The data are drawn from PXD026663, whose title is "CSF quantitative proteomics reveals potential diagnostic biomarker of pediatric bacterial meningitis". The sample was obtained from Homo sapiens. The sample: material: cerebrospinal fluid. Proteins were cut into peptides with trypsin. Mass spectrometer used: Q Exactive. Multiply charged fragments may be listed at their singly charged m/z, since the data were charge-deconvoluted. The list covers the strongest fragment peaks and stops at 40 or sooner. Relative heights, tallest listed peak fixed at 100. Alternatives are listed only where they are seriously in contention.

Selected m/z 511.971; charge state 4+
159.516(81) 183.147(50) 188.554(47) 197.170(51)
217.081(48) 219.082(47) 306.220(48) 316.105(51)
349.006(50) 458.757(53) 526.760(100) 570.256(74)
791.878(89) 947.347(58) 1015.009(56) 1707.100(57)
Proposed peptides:
1) M(+15.99)ADEAGSEADHEGTHSTKR [toss-up]
Fragment matches:
159.516(81)[?] 183.147(50)[?] 188.554(47)[?] 197.170(51)[?]
217.081(48)[?] 219.082(47)[b2] 306.220(48)[?] 316.105(51)[?]
349.006(50)[?] 458.757(53)[?] 526.760(100)[y9(2+)] 570.256(74)[?]
791.878(89)[y15(2+)] 947.347(58)[?] 1015.009(56)[?] 1707.100(57)[?]